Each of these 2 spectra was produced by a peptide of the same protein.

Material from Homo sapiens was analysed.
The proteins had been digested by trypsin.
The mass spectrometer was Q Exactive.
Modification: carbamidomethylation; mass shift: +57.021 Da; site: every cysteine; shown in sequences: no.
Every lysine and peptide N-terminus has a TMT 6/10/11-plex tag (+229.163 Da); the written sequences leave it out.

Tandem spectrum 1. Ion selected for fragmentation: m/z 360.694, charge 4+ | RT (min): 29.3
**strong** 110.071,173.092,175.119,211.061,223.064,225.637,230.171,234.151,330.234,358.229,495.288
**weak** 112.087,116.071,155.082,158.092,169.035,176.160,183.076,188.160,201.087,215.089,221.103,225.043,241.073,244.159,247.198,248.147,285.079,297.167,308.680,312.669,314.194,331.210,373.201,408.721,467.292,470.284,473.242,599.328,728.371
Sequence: QHEAEEGVRR
Assignment confidence: secure
Interpreted peaks:
  110.07 immonium H
  112.09 immonium R-NH3
  158.09 y1-NH3
  173.09 internal-EA-CO
  175.12 y1
  183.08 internal-EA-H2O
  201.09 internal-EA
  230.17 cleaved tag
  244.16 y4^2+
  248.15 b2^2+
  308.68 y5^2+
  312.67 b3^2+
  314.19 y2-NH3
  330.23 a1
  358.23 b1
  373.20 y6^2+
  408.72 y7^2+
  467.29 a2
  470.28 y4-NH3
  473.24 y8^2+
  495.29 b2
  599.33 y5-NH3
  728.37 y6-NH3

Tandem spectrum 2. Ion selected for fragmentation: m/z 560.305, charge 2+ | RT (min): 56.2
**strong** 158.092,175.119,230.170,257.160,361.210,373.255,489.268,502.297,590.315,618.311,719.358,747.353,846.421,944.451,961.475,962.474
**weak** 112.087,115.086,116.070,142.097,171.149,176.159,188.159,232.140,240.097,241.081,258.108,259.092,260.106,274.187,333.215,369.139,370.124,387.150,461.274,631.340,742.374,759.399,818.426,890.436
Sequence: MQEEVVR
Assignment confidence: secure
Interpreted peaks:
  112.09 immonium R-NH3
  158.09 y1-NH3
  175.12 y1
  230.17 cleaved tag
  240.10 internal-QE-H2O
  241.08 internal-EE-H2O
  257.16 y2-NH3
  258.11 internal-QE
  259.09 internal-EE
  274.19 y2
  333.22 a1
  361.21 b1
  369.14 internal-QEE-H2O
  373.26 y3
  387.15 internal-QEE
  461.27 a2
  489.27 b2
  502.30 y4
  590.32 a3
  618.31 b3
  631.34 y5
  719.36 a4
  742.37 y6-NH3
  747.35 b4
  759.40 y6
  818.43 a5
  846.42 b5

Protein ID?
Plectin (PLEC, Q15149).